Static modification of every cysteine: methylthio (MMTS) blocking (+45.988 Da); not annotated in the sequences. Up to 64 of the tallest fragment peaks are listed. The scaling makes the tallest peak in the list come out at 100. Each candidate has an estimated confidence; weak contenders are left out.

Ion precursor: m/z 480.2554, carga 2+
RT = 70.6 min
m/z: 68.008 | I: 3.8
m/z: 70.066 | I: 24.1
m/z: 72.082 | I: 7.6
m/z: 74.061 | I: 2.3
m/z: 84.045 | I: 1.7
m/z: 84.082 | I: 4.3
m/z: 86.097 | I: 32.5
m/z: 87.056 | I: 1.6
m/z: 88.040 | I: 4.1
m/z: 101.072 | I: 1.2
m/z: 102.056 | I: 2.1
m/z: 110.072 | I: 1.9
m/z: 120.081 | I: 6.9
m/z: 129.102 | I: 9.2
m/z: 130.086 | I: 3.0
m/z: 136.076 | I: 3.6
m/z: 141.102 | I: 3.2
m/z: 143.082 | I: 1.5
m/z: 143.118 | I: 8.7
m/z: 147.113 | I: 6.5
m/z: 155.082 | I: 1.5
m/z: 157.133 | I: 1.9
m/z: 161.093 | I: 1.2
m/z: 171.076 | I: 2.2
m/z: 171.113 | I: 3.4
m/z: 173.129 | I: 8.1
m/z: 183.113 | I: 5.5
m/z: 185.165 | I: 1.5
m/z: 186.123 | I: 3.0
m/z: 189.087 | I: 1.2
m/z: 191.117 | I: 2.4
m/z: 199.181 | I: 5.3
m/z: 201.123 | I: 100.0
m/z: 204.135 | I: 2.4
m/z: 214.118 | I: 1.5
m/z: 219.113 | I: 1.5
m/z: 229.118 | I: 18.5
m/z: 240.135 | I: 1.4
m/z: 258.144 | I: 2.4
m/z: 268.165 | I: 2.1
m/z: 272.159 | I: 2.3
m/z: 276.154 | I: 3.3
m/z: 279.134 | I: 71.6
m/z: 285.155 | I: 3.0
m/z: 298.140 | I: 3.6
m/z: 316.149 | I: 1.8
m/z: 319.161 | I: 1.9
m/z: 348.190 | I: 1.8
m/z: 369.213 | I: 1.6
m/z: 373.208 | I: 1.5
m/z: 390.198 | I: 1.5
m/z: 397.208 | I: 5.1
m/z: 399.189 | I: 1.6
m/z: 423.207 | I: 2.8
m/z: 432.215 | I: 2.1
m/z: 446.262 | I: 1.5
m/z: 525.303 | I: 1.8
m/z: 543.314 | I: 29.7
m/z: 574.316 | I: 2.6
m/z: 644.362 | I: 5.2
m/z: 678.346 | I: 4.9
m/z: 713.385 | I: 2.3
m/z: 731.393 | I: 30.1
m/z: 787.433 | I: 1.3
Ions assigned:
y1 +K	147.113
y2 +E	276.154
y4 +GL	446.262
y5 +P	543.314
y5^2	272.159
y6 +T	644.362
y7 +S	731.393
b2 +DL	229.118
b3 +S	316.149
y1-H2O	129.102
y1-NH3	130.086
y2-H2O	258.144
y5-H2O	525.303
y7-H2O	713.385
b3-H2O	298.140
b4-H2O	399.189
a1	88.040
a2	201.123
GL-CO internal	143.118
PG internal	155.082
ST-CO internal	161.093
ST-H2O internal	171.076
GL internal	171.113
ST internal	189.087
PGL internal	268.165
TPGL internal	369.213
PGLE internal	397.208
P immonium	70.066
T immonium	74.061
E-H2O immonium	84.045
K-NH3 immonium	84.082
L/I immonium	86.097
E immonium	102.056
Putative peptide: DLSTPGLEK
P(correct): 0.99
Alternatives: none in contention
Molecular formula: C41H70N10O16 | Calculated monoisotopic mass: 958.4971 Da | Error: -0.9 ppm | Matched intensity: 67% | Bond coverage: 6 of 8 | From protein: Microtubule-associated protein 1B (MAP1B, P46821) | Organism: Homo sapiens | Measured neutral mass: 958.496 Da

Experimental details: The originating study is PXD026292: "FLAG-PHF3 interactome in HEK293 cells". In terms of species, the sample is from Homo sapiens. Recorded for this sample: strain: HEK293T; material: cells (anti-FLAG immunoprecipitate); treatment: empty vector control; time: 48 h after transfection; extract: glycine eluate, trypsin digest. Digestion: trypsin. Peptides were fragmented with HCD and the spectra were recorded on Q Exactive.